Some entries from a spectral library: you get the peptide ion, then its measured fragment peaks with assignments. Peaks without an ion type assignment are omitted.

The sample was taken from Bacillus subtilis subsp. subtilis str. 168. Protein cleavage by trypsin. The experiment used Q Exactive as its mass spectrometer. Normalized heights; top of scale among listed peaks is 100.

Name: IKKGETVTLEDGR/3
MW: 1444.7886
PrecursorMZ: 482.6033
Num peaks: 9
158.092 9 y1-NH3
175.119 19 y1
232.140 100 y2
347.167 29 y3
458.198 9 y4-H2O
476.210 75 y4
589.295 55 y5
657.392 9 b6
690.341 72 y6
How sure: high, 98%

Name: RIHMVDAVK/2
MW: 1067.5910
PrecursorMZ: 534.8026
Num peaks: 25
104.053 3 immonium M
110.072 2 immonium H
112.087 2 immonium R-NH3
129.103 43 y1-H2O
130.086 57 y1-NH3
143.118 5 AV-CO internal
147.113 74 y1
171.114 2 AV internal
228.170 3 y2-H2O
246.181 15 y2
269.649 3 b4²⁺
270.193 2 b2
317.218 20 y3
319.185 3 b5²⁺
407.253 7 b3
432.249 2 y4
526.293 3 p-NH3²⁺
538.294 5 b4
637.365 5 b5
735.363 3 b6-NH3
752.389 100 b6
823.425 74 b7
894.497 24 y8-H2O
922.495 29 b8
1068.601 55 p
How sure: high, 99%

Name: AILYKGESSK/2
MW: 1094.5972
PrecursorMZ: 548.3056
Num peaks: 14
129.102 79 y1-H2O
130.087 19 y1-NH3
136.076 15 immonium Y
147.113 17 y1
157.134 100 a2
185.129 64 b2
298.215 13 b3
321.178 9 y3
399.707 5 y7²⁺
450.219 5 y4
507.243 31 y5
635.336 15 y6
798.399 40 y7
911.481 30 y8
How sure: high, 99%